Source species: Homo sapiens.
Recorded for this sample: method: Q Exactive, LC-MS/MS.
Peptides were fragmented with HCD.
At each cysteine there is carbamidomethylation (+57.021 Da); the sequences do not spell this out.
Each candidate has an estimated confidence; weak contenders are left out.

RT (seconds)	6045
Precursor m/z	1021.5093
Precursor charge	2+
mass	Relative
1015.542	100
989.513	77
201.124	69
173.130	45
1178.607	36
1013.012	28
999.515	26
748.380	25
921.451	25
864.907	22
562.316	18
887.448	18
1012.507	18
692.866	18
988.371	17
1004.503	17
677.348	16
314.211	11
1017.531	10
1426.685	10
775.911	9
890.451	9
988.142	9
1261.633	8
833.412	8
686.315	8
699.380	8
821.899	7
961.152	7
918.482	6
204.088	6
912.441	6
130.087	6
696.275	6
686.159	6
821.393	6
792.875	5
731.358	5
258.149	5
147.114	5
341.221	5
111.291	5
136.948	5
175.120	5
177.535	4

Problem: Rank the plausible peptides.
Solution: TVLSGGTTM(ox)YPGIADRMQK
Probability correct: 0.99

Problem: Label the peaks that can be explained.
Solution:
- y1-17, 130.087
- y1, 147.114
- a2, 173.130
- b2, 201.124
- y2-17, 258.149
- b3, 314.211
- y4, 562.316
- y5, 677.348
- b8-18, 699.380
- y6-17, 731.358
- y6, 748.380
- y14^2, 792.875
- y15^2, 821.393
- y15^2+i, 821.899
- y16^2, 864.907
- y17-18^2, 912.441
- y8, 918.482
- y17^2, 921.451
- prec-64^2, 989.513
- prec-18^2, 1012.507
- prec-18^2+i, 1013.012
- y9, 1015.542
- y10, 1178.607
- y11-64, 1261.633
- y12, 1426.685

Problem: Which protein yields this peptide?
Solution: Actin, cytoplasmic 2 (ACTG1, P63261), residues 297 to 315; the same sequence is also encoded elsewhere (other genes: 1).

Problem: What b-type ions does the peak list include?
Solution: b2 and b3.

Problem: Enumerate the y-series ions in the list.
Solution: y1, y4, y5, y6, y8, y9, y10, y12, y14, y15, y16 and y17.

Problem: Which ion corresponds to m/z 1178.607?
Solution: The peak at m/z 1178.607 comes from y10, that is, the last 10 residues (YPGIADRMQK), charge 1+.